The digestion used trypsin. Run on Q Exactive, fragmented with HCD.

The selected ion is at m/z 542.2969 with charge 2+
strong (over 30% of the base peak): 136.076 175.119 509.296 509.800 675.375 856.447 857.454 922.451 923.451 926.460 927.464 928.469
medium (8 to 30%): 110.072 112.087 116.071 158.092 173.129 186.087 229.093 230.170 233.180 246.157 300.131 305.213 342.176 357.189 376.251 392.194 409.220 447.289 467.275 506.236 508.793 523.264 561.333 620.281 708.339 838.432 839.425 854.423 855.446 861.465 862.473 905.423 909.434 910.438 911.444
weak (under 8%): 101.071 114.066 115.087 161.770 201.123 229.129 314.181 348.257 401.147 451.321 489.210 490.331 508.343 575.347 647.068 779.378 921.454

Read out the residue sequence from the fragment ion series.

Precursor m/z = 542.2969, charge = 2+, neutral mass = 1082.579 Da.

y ladder (C-terminus first), start = water + proton (19.018):
y1 175.119: +156.101 = R
y2 246.157: +71.038 = A
y3 409.220: +163.063 = Y
y4 523.264: +114.044 = N
y6 708.339: +185.075 = a gap, perhaps A + N, or G + Q
How far from the last y ion to MH+? 375.25 = A with the terminal +304.21

b series from the N-terminal end, starting value H+ (1.007):
b1 376.251: +375.244 = A with the terminal +304.21
b2 447.289: +71.038 = A
b3 561.333: +114.044 = N
b4 675.375: +114.042 = N
b5 838.432: +163.057 = Y
Delta (MH+ - H2O - last b): 227.14 = a gap, perhaps A + R, or L/I + N, or Q + V

It matches (tmtpro)-AANNYAR, which is 1082.579 Da by calculation.

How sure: high, 99%
Annotated peaks: 112.087 immonium R-NH3 | 136.076 immonium Y | 158.092 y1-NH3 | 175.119 y1 | 229.129 y2-NH3 | 246.157 y2 | 300.131 internal-ANN | 305.213 tag ion | 348.257 a1 | 376.251 b1 | 392.194 y3-NH3 | 409.220 y3 | 447.289 b2 | 506.236 y4-NH3 | 523.264 y4 | 561.333 b3 | 620.281 y5-NH3 | 675.375 b4 | 708.339 y6 | 838.432 b5